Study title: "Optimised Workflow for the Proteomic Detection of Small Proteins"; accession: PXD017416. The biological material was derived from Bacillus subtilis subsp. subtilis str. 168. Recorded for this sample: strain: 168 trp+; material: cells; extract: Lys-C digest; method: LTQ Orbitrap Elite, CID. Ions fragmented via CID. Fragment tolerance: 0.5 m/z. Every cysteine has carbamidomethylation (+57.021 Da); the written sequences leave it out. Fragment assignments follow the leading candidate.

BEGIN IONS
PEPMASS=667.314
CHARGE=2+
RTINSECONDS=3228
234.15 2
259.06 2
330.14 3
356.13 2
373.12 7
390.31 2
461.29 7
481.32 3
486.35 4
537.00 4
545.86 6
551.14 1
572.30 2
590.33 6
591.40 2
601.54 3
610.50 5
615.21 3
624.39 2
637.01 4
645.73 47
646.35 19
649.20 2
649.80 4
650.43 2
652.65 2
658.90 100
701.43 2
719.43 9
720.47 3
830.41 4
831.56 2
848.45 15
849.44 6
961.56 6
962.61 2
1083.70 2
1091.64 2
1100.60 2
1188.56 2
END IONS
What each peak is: 234.15 = y2 | 373.12 = b3 | 390.31 = y3 | 461.29 = y4 | 481.32 = y8^2 | 486.35 = b4 | 545.86 = y9^2 | 572.30 = y5-18 | 590.33 = y5 | 591.40 = y5 13C | 610.50 = y10^2 | 615.21 = b5 | 701.43 = y6-18 | 719.43 = y6 | 720.47 = y6 13C | 830.41 = y7-18 | 831.56 = y7-18 13C | 848.45 = y7 | 849.44 = y7 13C | 961.56 = y8 | 962.61 = y8 13C | 1100.60 = b9
Likeliest peptide: [+43.0058]-AEEIEEEARSK (high, 90%)
Mods: carbamylation on the N-terminus
Calculated mass: 1332.6157 Da
Intensity explained: 33%
Backbone bonds with an ion: 9 of 10
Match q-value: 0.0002
Protein match: Global transcriptional regulator CodY (codY, P39779)
Position in protein: 159-169
Neutral mass: 1332.613 Da
Stretches of unproven order: S10-K11